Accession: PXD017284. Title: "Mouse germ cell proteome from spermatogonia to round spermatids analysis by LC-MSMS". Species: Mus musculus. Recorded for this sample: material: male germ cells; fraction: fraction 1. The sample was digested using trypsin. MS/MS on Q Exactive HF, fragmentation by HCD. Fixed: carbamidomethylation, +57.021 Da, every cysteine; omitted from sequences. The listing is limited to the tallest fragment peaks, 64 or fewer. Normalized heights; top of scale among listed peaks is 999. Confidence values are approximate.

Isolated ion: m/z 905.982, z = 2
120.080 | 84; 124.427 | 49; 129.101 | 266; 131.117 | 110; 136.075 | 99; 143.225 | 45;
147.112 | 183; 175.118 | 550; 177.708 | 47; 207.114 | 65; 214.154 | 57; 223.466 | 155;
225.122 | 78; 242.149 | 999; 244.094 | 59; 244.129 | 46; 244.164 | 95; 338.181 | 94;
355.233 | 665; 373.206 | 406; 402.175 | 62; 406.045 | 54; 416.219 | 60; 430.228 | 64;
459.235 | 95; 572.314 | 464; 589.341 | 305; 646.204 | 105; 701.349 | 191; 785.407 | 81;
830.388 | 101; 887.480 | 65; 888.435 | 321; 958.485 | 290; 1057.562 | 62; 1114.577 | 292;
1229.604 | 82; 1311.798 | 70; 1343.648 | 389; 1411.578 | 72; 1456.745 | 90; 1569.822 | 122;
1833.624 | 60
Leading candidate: IQLINDGVKEEPTAQR - near certain, 99%
Modified residues: none
Chemical formula: C77H131N23O27
Theoretical neutral mass: 1809.9585 Da
Intensity explained: 59%
Bonds covered: 11 of 15
Species: Mus musculus
Residues whose order the peaks leave open: I1-Q2, P12-Q15
Identified fragments:
- y1, 175.118
- a2, 214.154
- b2-NH3, 225.122
- b2, 242.149
- b3, 355.233
- y5, 572.314
- y6, 701.349
- y14^2, 785.407
- y7, 830.388
- y8, 958.485
- y9, 1057.562
- y10, 1114.577
- y11, 1229.604
- y12, 1343.648
- y13, 1456.745
- y14, 1569.822